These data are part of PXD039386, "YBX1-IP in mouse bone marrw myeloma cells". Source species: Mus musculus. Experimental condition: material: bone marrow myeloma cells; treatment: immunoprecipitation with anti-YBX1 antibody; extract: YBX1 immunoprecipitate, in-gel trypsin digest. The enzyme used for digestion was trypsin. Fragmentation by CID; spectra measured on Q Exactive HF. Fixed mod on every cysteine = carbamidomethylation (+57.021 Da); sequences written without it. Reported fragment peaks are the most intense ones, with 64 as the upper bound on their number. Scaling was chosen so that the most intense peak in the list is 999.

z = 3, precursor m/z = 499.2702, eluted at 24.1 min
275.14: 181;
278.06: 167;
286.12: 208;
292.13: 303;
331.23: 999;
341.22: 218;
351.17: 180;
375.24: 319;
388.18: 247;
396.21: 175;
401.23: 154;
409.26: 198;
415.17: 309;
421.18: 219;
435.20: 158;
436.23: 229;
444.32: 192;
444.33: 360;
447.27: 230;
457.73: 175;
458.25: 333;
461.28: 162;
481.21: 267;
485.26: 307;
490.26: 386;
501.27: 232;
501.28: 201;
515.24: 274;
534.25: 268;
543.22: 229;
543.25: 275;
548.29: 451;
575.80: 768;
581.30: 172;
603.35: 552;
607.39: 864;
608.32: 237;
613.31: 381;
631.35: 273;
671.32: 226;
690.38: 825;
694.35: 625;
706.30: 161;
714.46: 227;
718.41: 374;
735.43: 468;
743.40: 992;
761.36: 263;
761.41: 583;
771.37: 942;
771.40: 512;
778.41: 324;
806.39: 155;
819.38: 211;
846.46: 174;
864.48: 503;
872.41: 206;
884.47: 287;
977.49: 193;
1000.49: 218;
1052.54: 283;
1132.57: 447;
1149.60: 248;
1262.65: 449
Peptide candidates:
1. FAKPGMEQYLLAK 99%
Chemical formula: C70H110N16O18S; Calculated monoisotopic mass: 1494.7905 Da; Share of listed intensity explained: 25%; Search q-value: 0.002; Protein: Sorting nexin-9 (Snx9, Q91VH2); Protein positions: 211-223; Measured neutral mass: 1494.789 Da; Peptide ends: one end was not made by the enzyme
Assignments: 286.12 is internal PGM | 331.23 is y3 | 444.32 is y4 | 501.28 is b5 | 543.22 is internal PGMEQ | 607.39 is y5 | 718.41 is y6-NH3 | 735.43 is y6 | 761.36 is b7 | 846.46 is y7-H2O | 864.48 is y7 | 1052.54 is y9 | 1132.57 is y10-NH3 | 1149.60 is y10